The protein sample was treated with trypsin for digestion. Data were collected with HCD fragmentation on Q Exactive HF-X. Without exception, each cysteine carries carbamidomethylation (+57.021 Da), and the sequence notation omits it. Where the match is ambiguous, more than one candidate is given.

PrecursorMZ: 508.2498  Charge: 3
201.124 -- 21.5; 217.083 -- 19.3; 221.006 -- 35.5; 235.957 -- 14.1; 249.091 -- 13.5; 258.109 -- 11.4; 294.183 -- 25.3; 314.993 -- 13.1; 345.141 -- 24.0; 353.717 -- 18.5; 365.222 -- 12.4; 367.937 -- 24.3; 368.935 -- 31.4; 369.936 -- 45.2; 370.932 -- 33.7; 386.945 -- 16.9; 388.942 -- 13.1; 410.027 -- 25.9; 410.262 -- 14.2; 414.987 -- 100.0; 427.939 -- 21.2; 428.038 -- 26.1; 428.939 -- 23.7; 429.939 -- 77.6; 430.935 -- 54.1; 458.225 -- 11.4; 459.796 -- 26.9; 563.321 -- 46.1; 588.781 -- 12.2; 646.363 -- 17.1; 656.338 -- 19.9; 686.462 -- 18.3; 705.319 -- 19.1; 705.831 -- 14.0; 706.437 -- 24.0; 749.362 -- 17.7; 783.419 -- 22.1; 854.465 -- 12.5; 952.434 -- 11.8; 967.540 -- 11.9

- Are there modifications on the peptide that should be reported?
  Yes, the following: phosphorylation on T8.

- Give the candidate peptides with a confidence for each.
  LSEQLAHT[Phospho]PTAFK (99%)

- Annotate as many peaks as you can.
  - 201.124: b2
- 294.183: y2
- 345.141: internal-SEQ
- 365.222: y3
- 458.225: b4
- 563.321: y5
- 588.781: y10-17^2
- 646.363: y6-98
- 656.338: y12-98^2
- 783.419: y7-98
- 952.434: y8
- 967.540: y9-98